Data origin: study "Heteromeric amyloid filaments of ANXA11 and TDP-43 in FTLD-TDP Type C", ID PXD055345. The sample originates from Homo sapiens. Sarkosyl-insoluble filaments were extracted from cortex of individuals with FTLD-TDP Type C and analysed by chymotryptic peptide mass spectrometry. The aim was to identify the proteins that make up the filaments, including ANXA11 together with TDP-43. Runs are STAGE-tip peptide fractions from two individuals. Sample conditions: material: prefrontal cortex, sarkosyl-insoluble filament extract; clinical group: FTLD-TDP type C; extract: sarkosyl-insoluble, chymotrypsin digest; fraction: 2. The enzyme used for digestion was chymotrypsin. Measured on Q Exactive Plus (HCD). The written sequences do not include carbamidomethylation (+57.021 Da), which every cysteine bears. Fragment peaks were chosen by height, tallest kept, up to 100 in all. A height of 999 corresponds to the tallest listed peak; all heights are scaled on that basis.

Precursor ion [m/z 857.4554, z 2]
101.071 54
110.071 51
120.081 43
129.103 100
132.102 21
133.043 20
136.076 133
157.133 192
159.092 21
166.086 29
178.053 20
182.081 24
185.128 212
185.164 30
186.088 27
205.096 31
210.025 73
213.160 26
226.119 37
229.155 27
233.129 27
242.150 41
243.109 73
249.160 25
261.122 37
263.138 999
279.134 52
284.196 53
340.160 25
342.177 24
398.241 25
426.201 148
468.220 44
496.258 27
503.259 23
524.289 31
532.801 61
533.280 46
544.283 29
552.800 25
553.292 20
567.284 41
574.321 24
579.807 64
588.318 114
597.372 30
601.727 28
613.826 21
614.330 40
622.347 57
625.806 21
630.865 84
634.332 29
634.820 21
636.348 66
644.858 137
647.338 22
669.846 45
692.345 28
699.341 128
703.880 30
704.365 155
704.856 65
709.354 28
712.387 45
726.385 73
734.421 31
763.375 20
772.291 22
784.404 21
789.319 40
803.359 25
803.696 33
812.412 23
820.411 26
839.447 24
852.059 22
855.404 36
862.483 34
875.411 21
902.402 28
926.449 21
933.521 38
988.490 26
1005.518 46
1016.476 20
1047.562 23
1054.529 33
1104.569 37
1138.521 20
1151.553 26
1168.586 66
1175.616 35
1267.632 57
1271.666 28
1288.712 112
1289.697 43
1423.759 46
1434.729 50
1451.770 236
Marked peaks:
y1 +F: 166.09
y2 +P: 263.14
y3 +Y: 426.20
b2 +AI: 185.13
b3 +V: 284.20
b4 +N: 398.24
b6 +KA: 597.37
b7 +H: 734.42
b8 +Q: 862.48
b9 +A: 933.52
b10 +N: 1047.56
b10^2: 524.29
b11 +Q: 1175.62
b11^2: 588.32
b12 +L: 1288.71
b12^2: 644.86
b13 +Y: 1451.77
b13^2: 726.39
b11-NH3^2: 579.81
b12-NH3: 1271.67
b12-NH3^2: 636.35
b13-NH3: 1434.73
a2: 157.13
int(IV-CO): 185.16
int(AN): 186.09
int(IV): 213.16
int(YP-CO): 233.13
int(QL): 242.15
int(NQ): 243.11
int(YP): 261.12
Q immonium: 101.07
H immonium: 110.07
F immonium: 120.08
Y immonium: 136.08
Rank 1: AIVNKAHQANQLYPF [confident]
Modifications: none | Formula: C79H120N22O21 | Calculated mass: 1712.8998 Da | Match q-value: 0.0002 | Source protein: Cytoplasmic dynein 1 heavy chain 1 (DYNC1H1, Q14204) | Location: 763-777 | Protein's organism: Homo sapiens | Measured neutral mass: 1712.896 Da | Order not shown by the fragments: A1-I2, K5-A6